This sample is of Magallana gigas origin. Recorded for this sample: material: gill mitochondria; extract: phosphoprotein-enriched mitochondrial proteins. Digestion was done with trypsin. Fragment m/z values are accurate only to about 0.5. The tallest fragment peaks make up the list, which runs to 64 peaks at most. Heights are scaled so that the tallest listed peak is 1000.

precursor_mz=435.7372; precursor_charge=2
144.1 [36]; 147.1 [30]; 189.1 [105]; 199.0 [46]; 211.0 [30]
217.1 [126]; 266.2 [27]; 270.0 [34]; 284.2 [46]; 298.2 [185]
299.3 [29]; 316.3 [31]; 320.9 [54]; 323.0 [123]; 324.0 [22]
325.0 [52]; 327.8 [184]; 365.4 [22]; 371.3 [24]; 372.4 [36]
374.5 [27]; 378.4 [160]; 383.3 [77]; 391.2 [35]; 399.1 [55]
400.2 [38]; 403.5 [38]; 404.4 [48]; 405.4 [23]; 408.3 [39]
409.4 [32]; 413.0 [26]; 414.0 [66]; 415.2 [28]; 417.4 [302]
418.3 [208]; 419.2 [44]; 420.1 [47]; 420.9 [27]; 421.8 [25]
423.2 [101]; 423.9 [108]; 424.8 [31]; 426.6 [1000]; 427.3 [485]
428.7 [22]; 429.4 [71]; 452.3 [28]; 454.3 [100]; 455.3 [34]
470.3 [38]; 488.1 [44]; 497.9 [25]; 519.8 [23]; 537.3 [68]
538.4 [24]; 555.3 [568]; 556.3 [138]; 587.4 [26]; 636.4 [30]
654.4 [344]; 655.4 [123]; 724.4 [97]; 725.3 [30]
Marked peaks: 147.1 -> y1 +K | 284.2 -> y2 +H | 383.3 -> y3 +V | 454.3 -> y4 +A | 555.3 -> y5 +T | 654.4 -> y6 +V | 327.8 -> y6(2+) | 378.4 -> y7(2+) +T | 217.1 -> b2 +DT | 316.3 -> b3 +V | 417.4 -> b4 +T | 587.4 -> b6 +AV | 724.4 -> b7 +H | 266.2 -> y2-18 | 537.3 -> y5-18 | 636.4 -> y6-18 | 199.0 -> b2-18 | 298.2 -> b3-18 | 399.1 -> b4-18 | 470.3 -> b5-18 | 189.1 -> a2 | 426.6 -> precursor-18(2+) | 455.3 -> y4 isotope | 556.3 -> y5 isotope | 655.4 -> y6 isotope | 725.3 -> b7 isotope
Plausible peptides:
#1 DTVTAVHK, probability 99%
Modifications: none | Molecular formula: C37H63N11O13 | Error: -1.0 ppm | Explained intensity: 65% | Neutral mass: 869.460 Da | Stretches of unproven order: none